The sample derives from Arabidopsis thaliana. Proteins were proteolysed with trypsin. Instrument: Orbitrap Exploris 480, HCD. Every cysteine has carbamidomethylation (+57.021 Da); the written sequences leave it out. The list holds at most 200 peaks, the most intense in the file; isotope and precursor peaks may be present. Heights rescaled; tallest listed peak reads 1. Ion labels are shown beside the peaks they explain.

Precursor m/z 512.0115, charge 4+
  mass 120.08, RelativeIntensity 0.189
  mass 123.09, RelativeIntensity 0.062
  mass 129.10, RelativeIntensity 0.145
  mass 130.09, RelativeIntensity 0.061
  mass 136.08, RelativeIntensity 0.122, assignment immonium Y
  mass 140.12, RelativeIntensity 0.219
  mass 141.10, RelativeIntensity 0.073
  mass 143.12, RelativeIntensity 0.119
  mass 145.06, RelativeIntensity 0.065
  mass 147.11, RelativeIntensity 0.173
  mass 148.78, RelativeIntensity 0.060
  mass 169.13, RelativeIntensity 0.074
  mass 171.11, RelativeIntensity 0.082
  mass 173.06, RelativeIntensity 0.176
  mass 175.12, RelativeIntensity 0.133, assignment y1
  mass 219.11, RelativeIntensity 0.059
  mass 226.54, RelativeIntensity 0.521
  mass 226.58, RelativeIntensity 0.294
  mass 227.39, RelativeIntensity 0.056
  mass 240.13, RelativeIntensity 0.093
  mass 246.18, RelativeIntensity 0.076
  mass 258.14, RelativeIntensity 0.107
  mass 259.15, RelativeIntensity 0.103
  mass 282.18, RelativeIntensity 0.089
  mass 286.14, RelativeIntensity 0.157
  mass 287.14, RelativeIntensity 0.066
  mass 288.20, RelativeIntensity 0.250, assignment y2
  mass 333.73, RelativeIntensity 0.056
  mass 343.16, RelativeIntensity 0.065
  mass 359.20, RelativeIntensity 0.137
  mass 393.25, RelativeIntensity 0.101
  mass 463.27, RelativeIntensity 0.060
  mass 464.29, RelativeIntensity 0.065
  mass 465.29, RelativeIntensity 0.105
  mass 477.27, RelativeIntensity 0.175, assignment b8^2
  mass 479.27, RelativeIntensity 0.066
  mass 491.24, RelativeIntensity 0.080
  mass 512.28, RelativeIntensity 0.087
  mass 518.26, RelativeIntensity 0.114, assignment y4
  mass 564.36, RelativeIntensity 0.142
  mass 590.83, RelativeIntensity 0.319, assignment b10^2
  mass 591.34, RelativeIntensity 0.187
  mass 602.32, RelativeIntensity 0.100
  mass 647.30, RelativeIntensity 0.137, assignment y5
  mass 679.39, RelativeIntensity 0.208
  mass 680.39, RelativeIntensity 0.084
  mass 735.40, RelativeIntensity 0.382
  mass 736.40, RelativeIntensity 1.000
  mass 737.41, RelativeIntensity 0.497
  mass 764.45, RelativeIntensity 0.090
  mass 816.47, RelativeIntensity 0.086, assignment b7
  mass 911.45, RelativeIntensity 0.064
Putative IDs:
  RLYVGNLHINMSEDDLR, 0.90
PTMs: none
Theoretical neutral mass: 2044.0160 Da
Precursor error: +0.4 ppm
Matched intensity: 17%
Backbone bonds with an ion: 7 of 16
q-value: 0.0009
Precursor neutral mass: 2044.017 Da
Residues the ladder does not order: R1-L7, I9-N10, M11-S12